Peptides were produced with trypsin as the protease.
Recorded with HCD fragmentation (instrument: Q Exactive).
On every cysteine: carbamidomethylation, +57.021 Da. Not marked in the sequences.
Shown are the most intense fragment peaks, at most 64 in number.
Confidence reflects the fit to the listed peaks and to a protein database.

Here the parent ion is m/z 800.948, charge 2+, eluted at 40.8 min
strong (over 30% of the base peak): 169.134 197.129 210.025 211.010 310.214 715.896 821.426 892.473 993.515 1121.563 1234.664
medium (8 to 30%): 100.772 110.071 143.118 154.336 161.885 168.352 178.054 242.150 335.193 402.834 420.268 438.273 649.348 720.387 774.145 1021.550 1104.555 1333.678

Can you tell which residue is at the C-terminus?
Lysine, K.

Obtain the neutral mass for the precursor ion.
It comes to 1599.881 Da, via (m/z − 1.00728) × 2.

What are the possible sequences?
AVPVLQTATASQVTSK (confident)

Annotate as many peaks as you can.
197.129 int(VP) | 169.134 int(VP-CO) | 993.515 y10 | 1121.563 y11 | 1234.664 y12 | 715.896 y14²⁺ | 821.426 y8 | 310.214 int(PVL) | 892.473 y9 | 649.348 y6 | 1104.555 y11-NH3 | 335.193 y3 | 438.273 int(PVLQ) | 720.387 y7 | 143.118 a2 | 1021.550 b11-H2O | 242.150 int(LQ)